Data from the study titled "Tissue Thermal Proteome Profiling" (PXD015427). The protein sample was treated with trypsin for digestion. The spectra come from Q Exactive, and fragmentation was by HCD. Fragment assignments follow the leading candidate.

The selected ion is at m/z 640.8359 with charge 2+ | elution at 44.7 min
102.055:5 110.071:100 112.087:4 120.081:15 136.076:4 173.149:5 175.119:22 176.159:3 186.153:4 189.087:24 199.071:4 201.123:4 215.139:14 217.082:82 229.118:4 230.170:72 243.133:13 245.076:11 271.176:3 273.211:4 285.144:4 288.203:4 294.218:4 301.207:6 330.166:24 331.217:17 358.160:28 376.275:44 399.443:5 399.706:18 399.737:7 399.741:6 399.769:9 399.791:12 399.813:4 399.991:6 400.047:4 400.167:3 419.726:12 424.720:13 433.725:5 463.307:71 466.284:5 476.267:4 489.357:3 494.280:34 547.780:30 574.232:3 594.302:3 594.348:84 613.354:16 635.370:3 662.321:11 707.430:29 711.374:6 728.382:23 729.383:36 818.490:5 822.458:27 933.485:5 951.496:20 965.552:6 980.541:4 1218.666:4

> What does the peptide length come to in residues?
9 residues.

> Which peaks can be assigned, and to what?
y1 +K[TMT6plex] at 376.275, y2 +S at 463.307, y3 +M at 594.348, y4 +I at 707.430, y5 +D at 822.458, y6 +E at 951.496, b2 +SE at 217.082, b3 +L at 330.166, b5 +ED at 574.232, y6-18 at 933.485, b2-18 at 199.071, a2 at 189.087, internal-LED at 358.160, imm E at 102.055, tag ion at 230.170

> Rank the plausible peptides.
{"SELEDIMSK[TMT6plex]": "confident"}

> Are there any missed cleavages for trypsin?
The peptide contains none.

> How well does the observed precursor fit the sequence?
m/z (calc) = 640.8339; error = +3.1 ppm.